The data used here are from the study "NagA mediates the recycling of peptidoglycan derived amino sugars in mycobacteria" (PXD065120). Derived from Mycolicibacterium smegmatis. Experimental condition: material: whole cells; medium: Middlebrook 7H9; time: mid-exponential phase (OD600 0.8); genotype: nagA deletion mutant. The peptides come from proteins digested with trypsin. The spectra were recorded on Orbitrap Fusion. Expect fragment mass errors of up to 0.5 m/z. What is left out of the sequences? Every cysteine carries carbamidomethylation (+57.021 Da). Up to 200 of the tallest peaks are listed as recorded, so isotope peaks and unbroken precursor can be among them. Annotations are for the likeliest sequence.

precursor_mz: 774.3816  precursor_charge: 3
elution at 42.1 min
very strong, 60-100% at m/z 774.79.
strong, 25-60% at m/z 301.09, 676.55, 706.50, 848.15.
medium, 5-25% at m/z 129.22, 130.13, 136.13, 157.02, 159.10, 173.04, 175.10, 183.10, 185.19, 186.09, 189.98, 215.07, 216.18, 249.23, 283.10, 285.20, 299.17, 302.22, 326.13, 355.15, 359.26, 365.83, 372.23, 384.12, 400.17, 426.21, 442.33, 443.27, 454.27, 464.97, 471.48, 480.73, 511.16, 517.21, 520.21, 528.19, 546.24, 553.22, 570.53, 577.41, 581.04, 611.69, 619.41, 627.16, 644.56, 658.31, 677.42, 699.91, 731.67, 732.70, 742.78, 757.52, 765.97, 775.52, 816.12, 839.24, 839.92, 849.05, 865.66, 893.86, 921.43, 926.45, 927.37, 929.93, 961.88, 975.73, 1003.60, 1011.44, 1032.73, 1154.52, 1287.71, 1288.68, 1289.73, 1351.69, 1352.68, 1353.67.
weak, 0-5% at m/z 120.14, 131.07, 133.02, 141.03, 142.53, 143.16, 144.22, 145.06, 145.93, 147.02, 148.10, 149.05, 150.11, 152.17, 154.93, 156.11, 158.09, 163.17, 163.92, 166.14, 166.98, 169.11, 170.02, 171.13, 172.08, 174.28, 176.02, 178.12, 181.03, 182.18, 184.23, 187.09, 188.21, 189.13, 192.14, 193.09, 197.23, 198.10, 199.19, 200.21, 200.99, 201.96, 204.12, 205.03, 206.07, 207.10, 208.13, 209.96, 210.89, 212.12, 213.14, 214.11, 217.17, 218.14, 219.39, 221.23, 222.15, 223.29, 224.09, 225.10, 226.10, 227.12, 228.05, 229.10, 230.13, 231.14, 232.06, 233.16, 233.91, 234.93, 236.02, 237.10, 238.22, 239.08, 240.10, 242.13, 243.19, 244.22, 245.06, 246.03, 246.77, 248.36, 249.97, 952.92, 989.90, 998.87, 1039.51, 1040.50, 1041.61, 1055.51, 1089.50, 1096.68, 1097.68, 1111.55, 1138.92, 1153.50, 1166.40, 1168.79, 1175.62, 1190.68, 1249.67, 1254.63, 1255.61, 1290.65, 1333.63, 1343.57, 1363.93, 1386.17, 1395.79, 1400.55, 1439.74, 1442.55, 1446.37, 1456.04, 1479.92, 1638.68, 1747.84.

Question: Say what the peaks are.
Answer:
175.10 y1+ +R
359.26 y3+ +AL
1039.51 y9+
1096.68 y10+ +G
1153.50 y11+ +G
577.41 y11++
1254.63 y12+ +T
1351.69 y13+ +P
676.55 y13++
848.15 y17++
926.45 y19++ +GV
961.88 y20++ +A
173.04 b2+ +DG
301.09 b3+ +Q
400.17 b4+ +V
528.19 b6+ +AG
1333.63 y13-H2O+
283.10 b3-H2O+
511.16 b6-NH3+
145.06 a2+
1040.50 y9+ 13C
1255.61 y12+ 13C
1352.68 y13+ 13C

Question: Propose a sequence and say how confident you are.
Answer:
* DGQVAGVGGTQPTGGPHAEVM[Oxidation]ALR (99%)

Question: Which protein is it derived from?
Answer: Riboflavin biosynthesis protein RibD (ribD, I7FD80), residues 37 to 60.